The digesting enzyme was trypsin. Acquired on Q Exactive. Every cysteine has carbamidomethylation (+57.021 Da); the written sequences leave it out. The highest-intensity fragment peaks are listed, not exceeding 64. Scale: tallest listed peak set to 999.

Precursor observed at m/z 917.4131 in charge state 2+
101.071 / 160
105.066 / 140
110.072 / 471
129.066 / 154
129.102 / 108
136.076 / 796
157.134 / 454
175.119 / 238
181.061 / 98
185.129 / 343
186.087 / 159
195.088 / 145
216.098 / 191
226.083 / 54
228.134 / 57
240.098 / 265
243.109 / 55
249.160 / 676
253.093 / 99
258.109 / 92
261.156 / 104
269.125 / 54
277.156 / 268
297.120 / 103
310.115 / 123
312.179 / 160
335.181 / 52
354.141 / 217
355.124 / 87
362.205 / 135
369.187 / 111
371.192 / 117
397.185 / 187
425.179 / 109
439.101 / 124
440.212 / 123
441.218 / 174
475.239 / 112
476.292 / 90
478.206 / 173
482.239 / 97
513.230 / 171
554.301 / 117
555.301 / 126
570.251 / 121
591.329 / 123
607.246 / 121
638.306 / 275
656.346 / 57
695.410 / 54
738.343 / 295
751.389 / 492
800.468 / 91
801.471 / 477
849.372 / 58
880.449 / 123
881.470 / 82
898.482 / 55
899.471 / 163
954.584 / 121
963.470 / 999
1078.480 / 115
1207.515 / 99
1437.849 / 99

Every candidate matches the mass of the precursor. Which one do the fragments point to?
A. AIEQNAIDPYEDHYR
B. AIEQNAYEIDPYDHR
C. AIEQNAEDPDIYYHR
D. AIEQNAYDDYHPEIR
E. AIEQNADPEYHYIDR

Result: C, AIEQNAEDPDIYYHR.

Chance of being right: 90%
Interpreted peaks:
175.119 y1 +R
312.179 y2 +H
475.239 y3 +Y
638.306 y4 +Y
751.389 y5 +I
963.470 y7 +PD
482.239 y7²⁺
185.129 b2 +AI
738.343 b7-H2O
157.134 a2
186.087 internal NA
240.098 internal EQ-H2O
243.109 internal QN
249.160 internal IY-CO
258.109 internal EQ
277.156 internal IY
371.192 internal IEQ
101.071 imm Q
110.072 imm H
136.076 imm Y